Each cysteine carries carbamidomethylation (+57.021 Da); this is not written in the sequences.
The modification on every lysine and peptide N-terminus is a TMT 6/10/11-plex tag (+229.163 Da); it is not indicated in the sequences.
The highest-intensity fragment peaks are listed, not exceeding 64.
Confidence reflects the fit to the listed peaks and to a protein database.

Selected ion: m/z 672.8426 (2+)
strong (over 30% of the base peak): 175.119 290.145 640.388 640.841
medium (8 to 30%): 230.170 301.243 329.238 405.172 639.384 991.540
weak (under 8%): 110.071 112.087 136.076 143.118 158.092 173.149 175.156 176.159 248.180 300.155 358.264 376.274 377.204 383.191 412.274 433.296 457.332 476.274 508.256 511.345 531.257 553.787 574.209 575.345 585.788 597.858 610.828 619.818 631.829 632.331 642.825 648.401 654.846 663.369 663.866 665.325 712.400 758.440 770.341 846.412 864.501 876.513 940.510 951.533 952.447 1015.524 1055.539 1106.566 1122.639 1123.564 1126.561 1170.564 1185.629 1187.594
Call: VM[Oxidation]VHLDDDR
P(correct): 99%
Alternative assignments: none
PTMs: oxidation on M2 | Error: +0.0 ppm | Bond coverage: 7 of 8 | Residues whose order the peaks leave open: L5-D6
Annotation: 175.119 -> y1 | 290.145 -> y2 | 405.172 -> y3 | 770.341 -> y6 | 329.238 -> b1 | 476.274 -> b2 | 575.345 -> b3 | 712.400 -> b4 | 940.510 -> b6 | 1055.539 -> b7 | 1170.564 -> b8 | 585.788 -> b8^2+ | 158.092 -> y1-17 | 952.447 -> y8-64 | 412.274 -> b2-64 | 511.345 -> b3-64 | 648.401 -> b4-64 | 876.513 -> b6-64 | 991.540 -> b7-64 | 1106.566 -> b8-64 | 301.243 -> a1 | 640.841 -> precursor-64^2+ | 110.071 -> imm H | 112.087 -> imm R-17 | 230.170 -> whole tag

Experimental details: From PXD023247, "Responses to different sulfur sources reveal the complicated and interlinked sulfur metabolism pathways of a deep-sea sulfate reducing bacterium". The sample was obtained from Oceanidesulfovibrio marinus. The sample: run type: fraction series; strain: CS1; material: cells. Proteins were cut into peptides with trypsin. How were the spectra acquired? On Q Exactive Plus, using HCD.